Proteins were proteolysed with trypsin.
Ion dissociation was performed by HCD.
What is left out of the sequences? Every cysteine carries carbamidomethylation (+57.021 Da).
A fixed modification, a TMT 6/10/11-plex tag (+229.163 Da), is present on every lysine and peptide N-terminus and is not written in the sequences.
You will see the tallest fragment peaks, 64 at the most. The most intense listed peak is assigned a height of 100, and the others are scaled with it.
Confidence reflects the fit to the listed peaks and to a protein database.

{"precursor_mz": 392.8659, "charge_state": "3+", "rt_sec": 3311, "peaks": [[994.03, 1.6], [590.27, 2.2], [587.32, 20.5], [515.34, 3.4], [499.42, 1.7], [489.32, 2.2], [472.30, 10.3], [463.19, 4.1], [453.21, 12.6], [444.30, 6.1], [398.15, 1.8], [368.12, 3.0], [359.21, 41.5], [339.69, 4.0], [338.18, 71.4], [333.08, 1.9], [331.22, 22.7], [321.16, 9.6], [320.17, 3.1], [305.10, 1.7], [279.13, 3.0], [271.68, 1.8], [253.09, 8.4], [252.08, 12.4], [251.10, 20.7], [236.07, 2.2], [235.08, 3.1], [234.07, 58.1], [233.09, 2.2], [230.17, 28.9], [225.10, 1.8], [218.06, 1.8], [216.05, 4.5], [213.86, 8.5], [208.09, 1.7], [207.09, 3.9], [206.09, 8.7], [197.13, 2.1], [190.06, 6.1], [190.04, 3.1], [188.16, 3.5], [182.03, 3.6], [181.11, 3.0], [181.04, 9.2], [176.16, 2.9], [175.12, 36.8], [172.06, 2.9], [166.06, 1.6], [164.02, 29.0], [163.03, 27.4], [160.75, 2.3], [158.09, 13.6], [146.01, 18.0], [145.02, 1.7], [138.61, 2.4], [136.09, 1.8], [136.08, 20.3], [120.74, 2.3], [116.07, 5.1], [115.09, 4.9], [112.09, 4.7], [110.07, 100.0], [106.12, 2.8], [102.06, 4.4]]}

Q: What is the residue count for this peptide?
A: Residues: 7.

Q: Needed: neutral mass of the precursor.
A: 1175.576 Da, where the mass equals 3 times (m/z − 1.00728).

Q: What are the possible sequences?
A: ELDHDYR
Estimated probability: 99%
Competing matches: none in contention

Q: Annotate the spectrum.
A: 175.12 (y1+); 338.18 (y2+); 453.21 (y3+); 590.27 (y4+); 359.21 (b1+); 472.30 (b2+); 587.32 (b3+); 158.09 (y1-NH3+); 320.17 (y2-H2O+); 321.16 (y2-NH3+); 331.22 (a1+); 444.30 (a2+); 225.10 (internal-DH-CO); 253.09 (internal-DH); 368.12 (internal-DHD); 102.06 (E immonium); 110.07 (H immonium); 112.09 (R-NH3 immonium); 136.08 (Y immonium); 230.17 (tag ion)